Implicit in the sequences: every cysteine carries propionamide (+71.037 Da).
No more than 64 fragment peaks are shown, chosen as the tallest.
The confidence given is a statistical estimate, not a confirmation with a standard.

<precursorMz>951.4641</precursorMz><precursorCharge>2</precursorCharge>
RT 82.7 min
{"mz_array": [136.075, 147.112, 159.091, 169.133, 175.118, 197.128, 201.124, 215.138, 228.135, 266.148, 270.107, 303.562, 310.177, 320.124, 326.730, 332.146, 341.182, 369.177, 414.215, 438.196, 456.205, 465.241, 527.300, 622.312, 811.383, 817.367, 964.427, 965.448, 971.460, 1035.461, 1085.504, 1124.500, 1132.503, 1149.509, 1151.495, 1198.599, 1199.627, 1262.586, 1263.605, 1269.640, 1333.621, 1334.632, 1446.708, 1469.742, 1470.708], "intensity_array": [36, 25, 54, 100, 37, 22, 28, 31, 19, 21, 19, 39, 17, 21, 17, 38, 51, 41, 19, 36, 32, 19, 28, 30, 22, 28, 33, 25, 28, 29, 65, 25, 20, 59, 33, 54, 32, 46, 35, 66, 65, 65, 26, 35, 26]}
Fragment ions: 136.075 [immonium Y] | 175.118 [y1] | 270.107 [b3] | 341.182 [a4] | 369.177 [b4] | 438.196 [b5-H2O] | 456.205 [b5] | 622.312 [b7-H2O] | 817.367 [y6] | 964.427 [y7] | 971.460 [y8-CH4SO] | 1035.461 [y8] | 1085.504 [y9-CH4SO] | 1149.509 [y9] | 1198.599 [y10-CH4SO] | 1262.586 [y10] | 1333.621 [y11] | 1334.632 [y11 iso1] | 1446.708 [y12] | 1469.742 [y13-CH4SO]
Call: N[Deamidated]GPVSIAINAFGM[Oxidation]QFYR
Confidence: 98%
Backbone bonds with an ion: 10 of 16
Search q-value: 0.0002
Neutral mass: 1900.914 Da
Stretches of unproven order: N1-P3, G12-Y16

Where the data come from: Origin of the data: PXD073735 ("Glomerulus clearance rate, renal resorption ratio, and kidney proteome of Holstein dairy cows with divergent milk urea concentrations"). The sample was sourced from Bos taurus. Sample conditions: strain: German Holstein; material: kidney cortex and medulla; medium: total mixed ration, 15% crude protein. Peptides were produced with trypsin as the protease. Spectra were acquired on Q Exactive HF.